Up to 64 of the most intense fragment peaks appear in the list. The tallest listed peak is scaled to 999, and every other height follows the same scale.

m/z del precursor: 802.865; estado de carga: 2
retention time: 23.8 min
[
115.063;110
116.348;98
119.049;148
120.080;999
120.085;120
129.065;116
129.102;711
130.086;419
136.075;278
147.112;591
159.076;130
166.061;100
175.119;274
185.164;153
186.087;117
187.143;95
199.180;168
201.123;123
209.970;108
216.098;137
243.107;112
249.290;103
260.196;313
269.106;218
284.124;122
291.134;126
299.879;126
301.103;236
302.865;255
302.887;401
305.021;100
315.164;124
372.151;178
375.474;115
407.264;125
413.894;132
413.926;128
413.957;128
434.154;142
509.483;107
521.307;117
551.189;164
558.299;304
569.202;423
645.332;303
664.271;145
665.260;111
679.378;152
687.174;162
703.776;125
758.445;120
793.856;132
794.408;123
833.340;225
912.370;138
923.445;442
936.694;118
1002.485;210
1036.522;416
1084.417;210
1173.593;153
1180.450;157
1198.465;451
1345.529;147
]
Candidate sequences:
1. (ac)-EEMHLEDSANFIK (0.85)
Modifications: acetylation on the N-terminus | Monoisotopic mass: 1603.7188 Da | Backbone bonds with an ion: 10 of 12 | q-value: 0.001 | Taxon: Mus musculus | Neutral mass: 1603.715 Da | Order taken from the database: E1-E2, S8-A9
Fragment annotation:
  147.112 y1
  260.196 y2
  407.264 y3
  521.307 y4
  679.378 y6
  794.408 y7
  923.445 y8
  1036.522 y9
  1173.593 y10
  301.103 b2
  569.202 b4
  1084.417 b9
  1198.465 b10
  1345.529 b11
  129.102 y1-H2O
  130.086 y1-NH3
  551.189 b4-H2O
  664.271 b5-H2O
  1180.450 b10-H2O
  793.856 prec-H2O^2
  159.076 internal SA
  186.087 internal AN
  269.106 internal MH
  120.080 Imm-F

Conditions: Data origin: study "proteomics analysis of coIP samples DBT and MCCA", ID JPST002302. Species of origin: Mus musculus. Experimental condition: genotype: wild type; treatment: IgG control pull-down. Digested with trypsin. Acquired on Q Exactive with HCD.